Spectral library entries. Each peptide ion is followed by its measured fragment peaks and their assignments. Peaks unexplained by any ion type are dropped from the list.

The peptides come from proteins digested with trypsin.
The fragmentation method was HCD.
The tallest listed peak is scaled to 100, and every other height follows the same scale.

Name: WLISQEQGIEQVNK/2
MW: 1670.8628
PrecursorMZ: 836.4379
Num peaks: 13
129.102 17 y1-H2O
147.112 15 y1
159.091 15 imm. W
272.174 100 a2
300.169 99 b2
488.276 21 y4
617.309 24 y5
787.424 25 y7
827.410 17 precursor-H2O 2+
915.473 26 y8
1044.529 30 y9
1259.615 94 y11
1372.679 51 y12
Confidence: 99%

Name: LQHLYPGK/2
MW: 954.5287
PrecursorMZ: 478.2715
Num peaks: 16
84.080 41 imm. K-NH3
86.096 100 imm. L/I
110.071 15 imm. H
129.102 85 y1-H2O
130.086 40 y1-NH3
136.075 28 imm. Y
147.112 77 y1
204.133 12 y2
242.150 11 b2
301.187 47 y3
357.700 31 y6 2+
379.209 27 b3
413.218 11 y7-NH3 2+
464.250 22 y4
492.289 11 b4
714.394 22 y6
Confidence: 99%